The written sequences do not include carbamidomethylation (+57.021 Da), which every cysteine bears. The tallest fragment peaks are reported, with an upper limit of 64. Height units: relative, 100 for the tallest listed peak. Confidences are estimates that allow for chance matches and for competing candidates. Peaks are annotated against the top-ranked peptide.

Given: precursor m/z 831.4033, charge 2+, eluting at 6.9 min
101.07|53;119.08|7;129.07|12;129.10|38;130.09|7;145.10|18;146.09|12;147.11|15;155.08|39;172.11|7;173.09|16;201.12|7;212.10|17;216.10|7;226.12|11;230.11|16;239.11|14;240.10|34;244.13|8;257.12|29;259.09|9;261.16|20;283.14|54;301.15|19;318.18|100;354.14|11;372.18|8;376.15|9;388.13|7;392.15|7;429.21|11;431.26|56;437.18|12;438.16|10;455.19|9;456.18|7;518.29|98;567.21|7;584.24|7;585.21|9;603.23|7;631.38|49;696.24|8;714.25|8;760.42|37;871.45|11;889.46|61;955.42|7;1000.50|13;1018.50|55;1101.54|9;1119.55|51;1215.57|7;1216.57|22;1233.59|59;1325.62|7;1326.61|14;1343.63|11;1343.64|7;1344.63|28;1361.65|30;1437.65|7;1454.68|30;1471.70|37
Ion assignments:
| m/z | ion |
|---|---|
| 101.07 | imm Q |
| 129.10 | y1-H2O |
| 130.09 | y1-NH3 |
| 145.10 | a2 |
| 147.11 | y1 |
| 155.08 | b2-H2O |
| 173.09 | b2 |
| 201.12 | internal-LS |
| 212.10 | internal-TQ-H2O |
| 216.10 | internal-NT |
| 230.11 | internal-TQ |
| 244.13 | y2-NH3 |
| 257.12 | internal-QQ |
| 259.09 | internal-EE |
| 261.16 | y2 |
| 283.14 | b3-H2O |
| 301.15 | b3 |
| 318.18 | y3 |
| 372.18 | internal-EEL |
| 388.13 | internal-EEE |
| 429.21 | b4 |
| 431.26 | y4 |
| 518.29 | y5 |
| 631.38 | y6 |
| 760.42 | y7 |
| 871.45 | y8-H2O |
| 889.46 | y8 |
| 1000.50 | y9-H2O |
| 1018.50 | y9 |
| 1101.54 | y10-H2O |
| 1119.55 | y10 |
| 1215.57 | y11-H2O |
| 1216.57 | y11-NH3 |
| 1233.59 | y11 |
| 1326.61 | b12-H2O |
| 1343.64 | y12-H2O |
| 1344.63 | b12 |
| 1361.65 | y12 |
| 1471.70 | y13-H2O |
Leading candidate: ATQQNTEEELSLGNK
Confidence in the match: confident
Mods: none
Precursor mass error: +1.0 ppm
Backbone bonds with an ion: 13 of 14
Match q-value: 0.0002
Observed mass: 1660.792 Da
Order not shown by the fragments: A1-T2

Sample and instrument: Cell lysates digested, peptides fractionated into many fractions (possibly stable isotope labelled), analysed by LC-MS/MS on an Orbitrap Fusion Lumos; reanalysed with MaxQuant. Conditions of this sample: material: cells. Protein digestion was performed with trypsin. Recorded on Orbitrap Fusion Lumos.